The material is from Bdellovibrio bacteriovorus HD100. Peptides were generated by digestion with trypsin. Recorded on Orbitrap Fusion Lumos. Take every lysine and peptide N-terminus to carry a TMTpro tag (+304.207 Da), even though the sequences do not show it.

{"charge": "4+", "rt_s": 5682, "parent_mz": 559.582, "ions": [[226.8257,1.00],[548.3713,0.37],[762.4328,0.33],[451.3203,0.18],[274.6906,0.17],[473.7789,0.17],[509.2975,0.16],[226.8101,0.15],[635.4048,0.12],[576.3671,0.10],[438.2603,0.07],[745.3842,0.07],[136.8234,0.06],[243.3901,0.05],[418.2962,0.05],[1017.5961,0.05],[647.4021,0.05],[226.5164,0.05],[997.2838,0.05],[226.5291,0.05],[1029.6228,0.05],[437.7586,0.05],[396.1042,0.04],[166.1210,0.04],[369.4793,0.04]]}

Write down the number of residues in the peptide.
The peptide is 16 residues long.

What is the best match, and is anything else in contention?
LSAADLAALLEEVSPK [0.99]

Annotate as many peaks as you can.
548.3713 (y(2)); 762.4328 (b(5)); 451.3203 (y(1)); 274.6906 (y(2)(2+)); 635.4048 (y(3)); 576.3671 (b(3)); 418.2962 (b(1)); 1017.5961 (b(8)); 647.4021 (b(4))

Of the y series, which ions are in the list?
y1, y2 and y3.